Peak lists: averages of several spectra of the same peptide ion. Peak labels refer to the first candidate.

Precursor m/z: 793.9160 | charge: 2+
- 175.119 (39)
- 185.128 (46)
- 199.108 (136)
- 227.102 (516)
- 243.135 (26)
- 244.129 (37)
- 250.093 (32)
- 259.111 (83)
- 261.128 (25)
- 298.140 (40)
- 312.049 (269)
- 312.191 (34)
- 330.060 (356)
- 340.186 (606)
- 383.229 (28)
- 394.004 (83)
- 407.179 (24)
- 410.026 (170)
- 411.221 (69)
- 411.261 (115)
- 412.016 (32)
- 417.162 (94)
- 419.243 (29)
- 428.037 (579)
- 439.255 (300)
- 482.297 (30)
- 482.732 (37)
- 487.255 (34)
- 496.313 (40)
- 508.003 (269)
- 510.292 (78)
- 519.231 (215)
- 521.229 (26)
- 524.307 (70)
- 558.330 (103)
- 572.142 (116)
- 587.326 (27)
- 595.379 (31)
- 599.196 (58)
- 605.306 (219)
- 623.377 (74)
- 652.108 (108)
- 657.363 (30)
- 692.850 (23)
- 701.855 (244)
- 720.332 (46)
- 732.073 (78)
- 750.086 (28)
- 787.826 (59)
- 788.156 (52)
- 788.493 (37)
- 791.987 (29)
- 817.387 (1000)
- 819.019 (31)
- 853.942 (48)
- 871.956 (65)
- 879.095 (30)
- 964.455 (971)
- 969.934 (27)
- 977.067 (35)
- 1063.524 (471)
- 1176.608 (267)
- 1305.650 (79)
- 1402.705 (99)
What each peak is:
* 175.12 = y1
* 185.13 = b2
* 199.11 = internal PE-CO
* 227.10 = internal PE
* 243.14 = internal EL
* 298.14 = internal APE
* 340.19 = internal PEL
* 383.23 = a4
* 411.22 = b4
* 419.24 = y3
* 439.26 = internal PELV
* 482.73 = y8++
* 496.31 = a5
* 524.31 = b5
* 595.38 = a6
* 605.31 = y5
* 623.38 = b6
* 692.85 = y12-H2O++
* 701.86 = y12++
* 720.33 = y6
* 817.39 = y7
* 964.46 = y8
* 1063.52 = y9
* 1176.61 = y10
* 1305.65 = y11
* 1402.71 = y12
Best candidate: IAPELVFPDGEMLR
Posterior probability: 0.99
PTMs: none
Molecular formula: C72H115N17O21S
Calculated mass: 1585.8174 Da
Intensity explained: 61%
Backbone bonds with an ion: 10 of 13
Protein match: 2-amino-4-hydroxy-6-hydroxymethyldihydropteridine pyrophosphokinase (folK, P26281)
Position in protein: 132-145
Protein's organism: Escherichia coli
Order taken from the database: I1-A2, G10-E11, M12-L13

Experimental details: Organism: Escherichia coli. The fragments were produced by HCD.